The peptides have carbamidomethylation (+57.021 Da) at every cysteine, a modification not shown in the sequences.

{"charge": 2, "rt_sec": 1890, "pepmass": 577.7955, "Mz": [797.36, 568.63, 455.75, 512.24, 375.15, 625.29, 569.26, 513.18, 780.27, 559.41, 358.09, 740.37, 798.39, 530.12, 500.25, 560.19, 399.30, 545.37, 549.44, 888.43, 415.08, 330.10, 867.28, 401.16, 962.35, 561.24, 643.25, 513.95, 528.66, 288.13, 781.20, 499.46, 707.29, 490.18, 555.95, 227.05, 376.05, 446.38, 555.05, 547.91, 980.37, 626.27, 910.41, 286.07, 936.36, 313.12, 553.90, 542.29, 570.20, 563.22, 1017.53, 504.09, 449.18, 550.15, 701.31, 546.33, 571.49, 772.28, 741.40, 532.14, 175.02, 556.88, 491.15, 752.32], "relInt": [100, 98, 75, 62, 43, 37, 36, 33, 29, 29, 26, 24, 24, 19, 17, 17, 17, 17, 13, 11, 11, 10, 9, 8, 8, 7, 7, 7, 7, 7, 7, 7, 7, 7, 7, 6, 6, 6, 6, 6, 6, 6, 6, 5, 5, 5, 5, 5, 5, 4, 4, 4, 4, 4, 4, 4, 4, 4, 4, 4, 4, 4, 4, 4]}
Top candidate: [Acetyl]-SDLGDIHSIR 0.90
PTMs: acetylation on the N-terminus
Elemental formula: C48H79N15O18
Mass error: +3.2 ppm
Bonds covered: 8 of 9
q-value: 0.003
Order not shown by the fragments: S1-D2
Fragment ions: 175.02 -> y1, 288.13 -> y2, 375.15 -> y3, 512.24 -> y4, 625.29 -> y5, 313.12 -> y5++, 740.37 -> y6, 797.36 -> y7, 399.30 -> y7++, 910.41 -> y8, 455.75 -> y8++, 358.09 -> b3, 415.08 -> b4, 530.12 -> b5, 643.25 -> b6, 780.27 -> b7, 867.28 -> b8, 980.37 -> b9, 227.05 -> b2-H2O, 962.35 -> b9-H2O, 330.10 -> a3, 752.32 -> a7, 568.63 -> p-H2O++, 376.05 -> y3 M+1, 626.27 -> y5 M+1, 741.40 -> y6 M+1, 781.20 -> b7 M+1, 798.39 -> y7 M+1

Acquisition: Synthetic tryptic peptides representing human proteins were made in pools of about 1,000 peptides and measured by LC-MS/MS. Runs differ by peptide pool and by fragmentation method (HCD, CID, ETD, EThCD), to build a spectral library for deep-learning spectrum prediction. The sample: run type: standard; material: synthetic tryptic peptide pool. Instrument: Orbitrap Fusion ETD, CID. Fragments were measured at unit resolution, so match them within 0.5 m/z. Material: synthetic peptides.